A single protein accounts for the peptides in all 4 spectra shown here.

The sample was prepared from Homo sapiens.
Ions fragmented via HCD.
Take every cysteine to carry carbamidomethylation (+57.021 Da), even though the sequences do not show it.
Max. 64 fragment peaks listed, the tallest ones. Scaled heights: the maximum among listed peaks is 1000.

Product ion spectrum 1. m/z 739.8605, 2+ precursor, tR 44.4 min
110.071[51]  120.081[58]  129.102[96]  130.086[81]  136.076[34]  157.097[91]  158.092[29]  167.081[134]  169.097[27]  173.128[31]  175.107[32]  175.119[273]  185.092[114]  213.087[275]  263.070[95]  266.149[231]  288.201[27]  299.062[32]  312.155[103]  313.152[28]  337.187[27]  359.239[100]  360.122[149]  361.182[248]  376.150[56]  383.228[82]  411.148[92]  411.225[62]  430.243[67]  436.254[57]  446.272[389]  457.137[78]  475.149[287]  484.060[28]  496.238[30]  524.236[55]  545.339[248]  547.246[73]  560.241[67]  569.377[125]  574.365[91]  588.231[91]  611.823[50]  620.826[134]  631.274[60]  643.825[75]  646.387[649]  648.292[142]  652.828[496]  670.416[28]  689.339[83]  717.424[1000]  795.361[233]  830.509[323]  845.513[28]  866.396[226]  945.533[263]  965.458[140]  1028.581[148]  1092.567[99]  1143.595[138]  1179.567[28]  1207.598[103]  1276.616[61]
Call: SSPDM[Oxidation]DLATVSALR
Match confidence: 99%
Assigned peaks: 717.424 is y7; 646.387 is y6; 652.828 is y12 2+; 446.272 is y4; 830.509 is y8; 475.149 is PDM[Oxidation]D internal; 213.087 is PD internal; 175.119 is y1; 945.533 is y9; 545.339 is y5; 360.122 is PDM[Oxidation] internal; 1143.595 is y11-CH4SO; 167.081 is SP-H2O internal; 620.826 is y12-CH4SO 2+; 185.092 is SP internal; 1207.598 is y11; 359.239 is y3; 1092.567 is y10; 263.070 is DM[Oxidation] internal; 157.097 is SP-CO internal; 588.231 is PDM[Oxidation]DL internal; 643.825 is y12-H2O 2+; 376.150 is M[Oxidation]DL internal; 158.092 is y1-NH3; 288.201 is y2

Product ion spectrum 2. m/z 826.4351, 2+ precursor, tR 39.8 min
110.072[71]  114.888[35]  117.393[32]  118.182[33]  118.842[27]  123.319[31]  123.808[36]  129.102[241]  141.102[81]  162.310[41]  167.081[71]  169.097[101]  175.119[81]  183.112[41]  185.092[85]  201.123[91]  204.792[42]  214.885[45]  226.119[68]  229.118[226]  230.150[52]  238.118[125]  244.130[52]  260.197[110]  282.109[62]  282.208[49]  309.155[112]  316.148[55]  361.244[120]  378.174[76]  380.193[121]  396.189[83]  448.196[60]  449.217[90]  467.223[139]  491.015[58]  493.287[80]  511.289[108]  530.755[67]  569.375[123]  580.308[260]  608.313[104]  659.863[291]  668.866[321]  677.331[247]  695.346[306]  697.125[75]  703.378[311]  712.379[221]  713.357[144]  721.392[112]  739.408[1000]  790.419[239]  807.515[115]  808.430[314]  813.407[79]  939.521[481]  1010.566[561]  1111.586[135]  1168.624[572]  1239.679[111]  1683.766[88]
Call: LDSPAGTALSPSGHTKL
Match confidence: 99%
Assigned peaks: 739.408 is y7; 1168.624 is y12; 1010.566 is y10; 939.521 is y9; 668.866 is y14 2+; 808.430 is b9-H2O; 703.378 is y15-H2O 2+; 695.346 is b8-H2O; 659.863 is y14-H2O 2+; 229.118 is b2; 712.379 is y15 2+; 713.357 is b8; 361.244 is y3; 721.392 is y7-H2O; 1239.679 is y13; 260.197 is y2; 511.289 is PAGTAL internal; 608.313 is PSGHTK internal; 169.097 is PA internal; 201.123 is a2; 185.092 is SP internal; 141.102 is PA-CO internal; 167.081 is SP-H2O internal; 110.072 is immonium H; 226.119 is PAG internal; 316.148 is b3; 230.150 is TK internal

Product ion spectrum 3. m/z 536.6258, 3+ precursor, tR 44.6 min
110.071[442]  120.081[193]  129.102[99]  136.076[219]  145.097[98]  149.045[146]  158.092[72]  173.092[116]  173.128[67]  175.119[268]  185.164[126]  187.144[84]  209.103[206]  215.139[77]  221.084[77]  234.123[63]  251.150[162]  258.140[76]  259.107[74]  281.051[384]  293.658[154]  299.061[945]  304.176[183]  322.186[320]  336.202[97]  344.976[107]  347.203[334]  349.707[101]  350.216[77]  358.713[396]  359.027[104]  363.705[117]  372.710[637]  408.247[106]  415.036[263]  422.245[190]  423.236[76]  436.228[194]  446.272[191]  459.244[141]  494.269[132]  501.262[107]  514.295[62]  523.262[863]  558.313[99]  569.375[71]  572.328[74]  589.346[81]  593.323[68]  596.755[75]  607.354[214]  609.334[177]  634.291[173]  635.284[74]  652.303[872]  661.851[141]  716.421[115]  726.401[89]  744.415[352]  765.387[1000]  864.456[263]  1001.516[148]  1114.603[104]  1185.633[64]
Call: ATIHALHVLESGGFR
Match confidence: 99%
Assigned peaks: 765.387 is y7; 652.303 is y6; 523.262 is y5; 372.710 is b7 2+; 110.071 is immonium H; 744.415 is b7; 322.186 is y2; 175.119 is y1; 864.456 is y8; 607.354 is b6; 209.103 is HA internal; 436.228 is y4; 120.081 is immonium F; 422.245 is b8 2+; 304.176 is y2-H2O; 634.291 is y6-H2O; 251.150 is IH internal; 1001.516 is y9; 459.244 is HALH internal; 661.851 is y12 2+; 494.269 is b5; 363.705 is b7-H2O 2+; 173.092 is b2; 716.421 is a7; 501.262 is y9 2+; 1114.603 is y10; 145.097 is a2; 726.401 is b7-H2O; 187.144 is TI-CO internal; 589.346 is b6-H2O; 350.216 is LHV internal; 215.139 is TI internal; 423.236 is b4; 635.284 is y6-NH3; 158.092 is y1-NH3; 593.323 is y11 2+; 1185.633 is y11

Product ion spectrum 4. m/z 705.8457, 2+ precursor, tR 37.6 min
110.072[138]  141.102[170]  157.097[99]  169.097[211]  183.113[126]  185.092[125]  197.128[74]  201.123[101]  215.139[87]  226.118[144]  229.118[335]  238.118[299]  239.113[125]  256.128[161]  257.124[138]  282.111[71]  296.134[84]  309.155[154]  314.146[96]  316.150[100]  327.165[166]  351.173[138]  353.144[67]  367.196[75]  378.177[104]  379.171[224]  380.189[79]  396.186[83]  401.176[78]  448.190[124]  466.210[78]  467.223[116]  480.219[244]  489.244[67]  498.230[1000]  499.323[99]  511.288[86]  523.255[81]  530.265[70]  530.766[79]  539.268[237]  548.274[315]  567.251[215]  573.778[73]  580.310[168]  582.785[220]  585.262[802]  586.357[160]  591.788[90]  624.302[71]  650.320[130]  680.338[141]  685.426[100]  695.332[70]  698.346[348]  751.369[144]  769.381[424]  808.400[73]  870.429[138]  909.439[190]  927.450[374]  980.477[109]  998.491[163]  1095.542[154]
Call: LDSPAGTALSPSGHT
Match confidence: 99%
Assigned peaks: 498.230 is y5; 585.262 is y6; 769.381 is y8; 927.450 is y10; 698.346 is y7; 229.118 is b2; 548.274 is y12 2+; 238.118 is SPA-H2O internal; 480.219 is y5-H2O; 539.268 is y12-H2O 2+; 379.171 is PSGH internal; 582.785 is y13-H2O 2+; 567.251 is y6-H2O; 169.097 is PA internal; 909.439 is y10-H2O; 141.102 is PA-CO internal; 327.165 is PAGT internal; 998.491 is y11; 256.128 is SPA internal; 1095.542 is y12; 226.118 is PAG internal; 751.369 is y8-H2O; 680.338 is y7-H2O; 110.072 is immonium H; 257.124 is y2; 870.429 is y9; 185.092 is SP internal; 239.113 is y2-H2O; 980.477 is y11-H2O; 201.123 is a2; 316.150 is b3; 157.097 is SP-CO internal; 314.146 is y3; 591.788 is y13 2+; 511.288 is PAGTAL internal; 296.134 is y3-H2O; 523.255 is b6-H2O; 401.176 is y4; 624.302 is b7-H2O; 695.332 is b8-H2O

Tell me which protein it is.
Pyrroline-5-carboxylate reductase 1, mitochondrial (PYCR1, P32322).

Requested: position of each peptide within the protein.
SSPDMDLATVSALR (33-46), ATIHALHVLESGGFR (237-251), LDSPAGTALSPSGHT (292-306), LDSPAGTALSPSGHTKL (292-308).

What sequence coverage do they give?
Covered: 46 of 319 residues = 14%.